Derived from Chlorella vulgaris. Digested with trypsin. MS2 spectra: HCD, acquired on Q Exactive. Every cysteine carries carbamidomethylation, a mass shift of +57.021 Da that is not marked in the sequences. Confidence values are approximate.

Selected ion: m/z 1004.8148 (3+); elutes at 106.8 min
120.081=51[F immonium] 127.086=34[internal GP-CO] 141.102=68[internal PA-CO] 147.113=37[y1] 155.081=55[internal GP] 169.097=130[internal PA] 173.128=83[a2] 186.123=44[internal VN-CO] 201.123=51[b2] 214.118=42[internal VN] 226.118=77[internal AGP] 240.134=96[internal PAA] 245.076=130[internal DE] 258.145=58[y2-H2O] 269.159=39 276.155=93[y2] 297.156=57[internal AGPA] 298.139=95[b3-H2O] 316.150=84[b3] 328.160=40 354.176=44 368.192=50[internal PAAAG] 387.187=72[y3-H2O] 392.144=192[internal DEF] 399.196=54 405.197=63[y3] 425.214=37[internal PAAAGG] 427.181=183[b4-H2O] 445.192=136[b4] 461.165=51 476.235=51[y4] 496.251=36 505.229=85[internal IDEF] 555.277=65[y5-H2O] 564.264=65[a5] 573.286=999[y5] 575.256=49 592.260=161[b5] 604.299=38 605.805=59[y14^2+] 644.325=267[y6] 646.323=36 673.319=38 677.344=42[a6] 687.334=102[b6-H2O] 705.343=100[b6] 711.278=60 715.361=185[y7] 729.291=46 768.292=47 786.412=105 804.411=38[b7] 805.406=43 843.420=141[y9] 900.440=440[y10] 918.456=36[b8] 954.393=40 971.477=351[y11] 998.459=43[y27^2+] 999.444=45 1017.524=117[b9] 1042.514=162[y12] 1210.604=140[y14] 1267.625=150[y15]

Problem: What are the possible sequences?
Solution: SIDEFIVNVGSGGGGGGGGGAGPAAAGGAAAPAEEK [confident, 99%]

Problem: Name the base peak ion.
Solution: Peak m/z 573.286 -> y5: the last 5 residues (PAEEK), charge 1+.

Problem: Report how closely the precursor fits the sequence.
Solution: The expected m/z is 1004.8146, making the error +0.2 ppm.

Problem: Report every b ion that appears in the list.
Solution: b2, b3, b4, b5, b6, b7, b8 and b9.